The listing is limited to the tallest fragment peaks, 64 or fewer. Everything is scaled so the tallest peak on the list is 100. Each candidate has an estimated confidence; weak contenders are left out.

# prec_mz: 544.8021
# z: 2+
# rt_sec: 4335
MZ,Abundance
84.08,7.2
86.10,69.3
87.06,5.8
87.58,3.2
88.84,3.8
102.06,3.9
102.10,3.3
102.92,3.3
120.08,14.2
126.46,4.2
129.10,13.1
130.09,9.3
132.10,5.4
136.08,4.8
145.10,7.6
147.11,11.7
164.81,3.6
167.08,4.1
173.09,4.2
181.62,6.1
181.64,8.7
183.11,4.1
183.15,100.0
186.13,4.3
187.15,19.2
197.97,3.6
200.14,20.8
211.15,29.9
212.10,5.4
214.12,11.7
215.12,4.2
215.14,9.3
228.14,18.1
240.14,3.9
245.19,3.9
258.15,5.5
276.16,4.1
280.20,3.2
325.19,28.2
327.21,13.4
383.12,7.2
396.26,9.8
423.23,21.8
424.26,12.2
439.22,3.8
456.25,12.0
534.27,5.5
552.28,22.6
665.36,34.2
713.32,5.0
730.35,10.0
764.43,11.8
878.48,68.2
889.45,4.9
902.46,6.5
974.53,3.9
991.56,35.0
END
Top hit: PLNVIEFEK
How sure: confident
Next best: none found
Chemical formula: C51H81N11O15; Calculated monoisotopic mass: 1087.5914 Da; Precursor error: -1.6 ppm; Explained intensity: 80%; Bond coverage: 8 of 8; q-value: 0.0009; Protein match: Gamma carbonic anhydrase 1, mitochondrial (GAMMACA1, Q9FWR5); Organism: Arabidopsis thaliana; Precursor neutral mass: 1087.590 Da; Residues the ladder does not order: none
What each peak is: 183.15 [a2], 86.10 [Imm-L/I], 878.48 [y7], 991.56 [y8], 665.36 [y5], 211.15 [b2], 325.19 [b3], 552.28 [y4], 423.23 [y3], 200.14 [internal-LN-CO], 228.14 [internal-LN], 120.08 [Imm-F], 327.21 [internal-LNV], 129.10 [y1-H2O], 424.26 [b4], 456.25 [internal-NVIE], 764.43 [y6], 147.11 [y1], 214.12 [internal-NV], 396.26 [a4], 130.09 [y1-NH3], 84.08 [Imm-K-NH3], 87.06 [Imm-N], 534.27 [y4-H2O], 258.15 [y2-H2O], 186.13 [internal-NV-CO], 276.16 [y2], 974.53 [y8-NH3], 102.06 [Imm-E]

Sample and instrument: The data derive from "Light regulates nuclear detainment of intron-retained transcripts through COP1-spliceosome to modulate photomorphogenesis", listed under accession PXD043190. Sample: Arabidopsis thaliana. Sample details: genotype: DCS2 overexpression (YFP tag); treatment: immunoprecipitation bait DCS2 (YFP tag). The peptides result from digestion with trypsin. The measurements used Orbitrap Fusion as the mass spectrometer and HCD for fragmentation.